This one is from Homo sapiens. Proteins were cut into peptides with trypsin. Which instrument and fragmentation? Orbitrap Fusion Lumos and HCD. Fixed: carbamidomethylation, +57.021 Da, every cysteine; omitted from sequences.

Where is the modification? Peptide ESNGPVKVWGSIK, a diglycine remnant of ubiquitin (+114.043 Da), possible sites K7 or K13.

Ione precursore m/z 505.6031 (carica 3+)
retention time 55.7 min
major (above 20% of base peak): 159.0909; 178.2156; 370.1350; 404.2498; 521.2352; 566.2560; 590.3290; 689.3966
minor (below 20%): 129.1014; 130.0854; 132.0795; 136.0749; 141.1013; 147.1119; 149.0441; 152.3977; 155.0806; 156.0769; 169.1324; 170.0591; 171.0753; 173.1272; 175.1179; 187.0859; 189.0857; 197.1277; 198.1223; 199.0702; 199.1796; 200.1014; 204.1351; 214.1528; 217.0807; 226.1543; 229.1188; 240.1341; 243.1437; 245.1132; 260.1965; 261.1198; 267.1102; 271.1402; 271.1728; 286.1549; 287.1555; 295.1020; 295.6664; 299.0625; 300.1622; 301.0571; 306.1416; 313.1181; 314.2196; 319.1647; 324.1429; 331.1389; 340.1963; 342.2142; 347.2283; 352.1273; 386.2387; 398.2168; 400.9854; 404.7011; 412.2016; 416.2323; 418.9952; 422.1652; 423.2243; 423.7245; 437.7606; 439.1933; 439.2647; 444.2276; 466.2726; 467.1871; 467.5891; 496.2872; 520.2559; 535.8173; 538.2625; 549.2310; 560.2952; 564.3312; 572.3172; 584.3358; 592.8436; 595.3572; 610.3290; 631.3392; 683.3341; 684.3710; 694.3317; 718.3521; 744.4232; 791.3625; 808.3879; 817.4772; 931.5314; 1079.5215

The signal assigned to y4 at 404.2498, y5 at 590.3290 and y6 at 689.3966 is compatible with K7 and not with K13. K7 carries the modification: ESNGPVK[+114.0429]VWGSIK.

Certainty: secure
Fragment matches: y1-H2O = 129.1014; y1-NH3 = 130.0854; y1 = 147.1119; int GP = 155.0806; W immonium = 159.0909; int PV-CO = 169.1324; a2 = 189.0857; int PV = 197.1277; b2-H2O = 199.0702; b2 = 217.0807; y2 = 260.1965; int VW = 286.1549; y5-NH3²⁺ = 287.1555; y5²⁺ = 295.6664; b3-H2O = 313.1181; int VK[+114.0429]-CO = 314.2196; int WGS = 331.1389; int VK[+114.0429] = 342.2142; y3 = 347.2283; b4-H2O = 370.1350; y4-H2O = 386.2387; y4 = 404.2498; b7-H2O²⁺ = 404.7011; int PVK[+114.0429] = 439.2647; y7²⁺ = 466.2726; b5-H2O = 467.1871; int GPVK[+114.0429] = 496.2872; y9²⁺ = 564.3312; b6-H2O = 566.2560; y5-H2O = 572.3172; y10-NH3²⁺ = 584.3358; y5 = 590.3290; y10²⁺ = 592.8436; y12-H2O²⁺ = 684.3710; y6 = 689.3966; b7-H2O = 808.3879; y7 = 931.5314